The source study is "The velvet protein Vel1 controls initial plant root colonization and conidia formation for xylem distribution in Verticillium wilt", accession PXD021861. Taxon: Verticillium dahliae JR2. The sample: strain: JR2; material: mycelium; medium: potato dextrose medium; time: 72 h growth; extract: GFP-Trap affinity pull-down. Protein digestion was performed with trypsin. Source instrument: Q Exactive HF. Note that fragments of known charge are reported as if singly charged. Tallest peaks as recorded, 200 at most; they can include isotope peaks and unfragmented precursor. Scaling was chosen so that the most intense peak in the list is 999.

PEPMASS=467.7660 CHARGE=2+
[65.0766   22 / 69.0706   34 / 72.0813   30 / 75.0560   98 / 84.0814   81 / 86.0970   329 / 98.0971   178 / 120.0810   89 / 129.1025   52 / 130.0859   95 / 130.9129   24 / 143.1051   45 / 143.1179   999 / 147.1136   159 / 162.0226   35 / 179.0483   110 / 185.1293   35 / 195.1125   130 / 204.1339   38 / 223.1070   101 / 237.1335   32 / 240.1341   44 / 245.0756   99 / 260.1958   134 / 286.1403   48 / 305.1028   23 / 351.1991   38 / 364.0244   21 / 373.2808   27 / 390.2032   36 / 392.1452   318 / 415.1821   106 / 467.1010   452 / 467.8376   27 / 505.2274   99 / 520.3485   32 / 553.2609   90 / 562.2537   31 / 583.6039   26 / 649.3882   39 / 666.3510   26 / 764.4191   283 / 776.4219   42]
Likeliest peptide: [Carbamidomethyl]-IDEFLIK
Confidence: 90%
Not ruled out: none found
Modifications: carbamidomethylation on the N-terminus
Formula: C44H71N9O13
Mass error: +0.3 ppm
Backbone bonds with an ion: 6 of 6
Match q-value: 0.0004
Protein match: Enolase (BJF96_g7533, A0A2J8FR21)
Organism: Verticillium dahliae
Neutral mass: 933.517 Da
Stretches of unproven order: none
Fragment matches:
a1 143.1179
imm. L/I 86.0970
int DEF 392.1452
y6 764.4191
y1 147.1136
y2 260.1958
b3 415.1821
int DEFL 505.2274
int DE 245.0756
y1-NH3 130.0859
imm. F 120.0810
imm. K-NH3 84.0814
y1-H2O 129.1025
b2 286.1403
y5 649.3882
int EFL 390.2032
y4 520.3485
b4 562.2537
y3 373.2808